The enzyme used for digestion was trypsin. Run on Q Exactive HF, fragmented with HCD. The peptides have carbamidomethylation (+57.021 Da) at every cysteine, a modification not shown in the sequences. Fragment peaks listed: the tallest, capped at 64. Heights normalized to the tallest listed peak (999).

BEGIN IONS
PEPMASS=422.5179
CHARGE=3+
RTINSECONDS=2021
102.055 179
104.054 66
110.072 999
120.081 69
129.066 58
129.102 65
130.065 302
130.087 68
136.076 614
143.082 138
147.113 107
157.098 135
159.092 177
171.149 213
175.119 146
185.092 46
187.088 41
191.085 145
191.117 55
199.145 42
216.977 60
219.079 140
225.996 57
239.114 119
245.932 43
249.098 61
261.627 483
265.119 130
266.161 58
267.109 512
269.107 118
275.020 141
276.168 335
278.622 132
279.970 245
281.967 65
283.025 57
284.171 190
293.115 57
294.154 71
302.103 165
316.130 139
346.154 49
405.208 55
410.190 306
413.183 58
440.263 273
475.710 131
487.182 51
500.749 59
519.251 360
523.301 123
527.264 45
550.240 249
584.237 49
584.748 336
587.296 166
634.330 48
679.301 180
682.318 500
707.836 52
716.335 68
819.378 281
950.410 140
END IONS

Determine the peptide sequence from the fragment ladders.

The precursor's neutral mass is 1264.532 Da, given m/z 422.5179 and charge 3+.

In the y series, reading runs from the C-terminus and begins at water plus a proton (19.018):
y1 175.119: +156.101 = R
y2 276.168: +101.049 = T
y3 405.208: +129.040 = E
y4 519.251: +114.043 = N
y5 682.318: +163.067 = Y
y6 819.378: +137.060 = H
y7 950.410: +131.032 = M
The gap from the last y ion to the whole peptide (MH+) is 315.13, which corresponds to a gap, perhaps E + W

b-ion series, N-terminus onward, starting at 1.007 (a proton):
b2 185.092: +184.085 = a gap, perhaps P + S
b3 316.130: +131.038 = M
b5 584.237: +268.107 = a gap, perhaps H + M

Together the steps give [184.085 Da]MMHYNETR, with each open stretch written as its mass.

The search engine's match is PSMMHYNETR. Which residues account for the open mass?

184.085 = PS (calculated 184.085)
The peptide's calculated mass is 1264.533 Da.

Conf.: 99%
Peak assignments:
110.072 immonium H
136.076 immonium Y
682.318 y5
519.251 y4
584.748 y9++
276.168 y2
410.190 y6++
819.378 y6
102.055 immonium E
175.119 y1
191.085 internal SM-CO
219.079 internal SM
950.410 y7
316.130 b3
157.098 a2
475.710 y7++
269.107 internal MH
104.054 immonium M
405.208 y3
487.182 b8-NH3++
584.237 b5
185.092 b2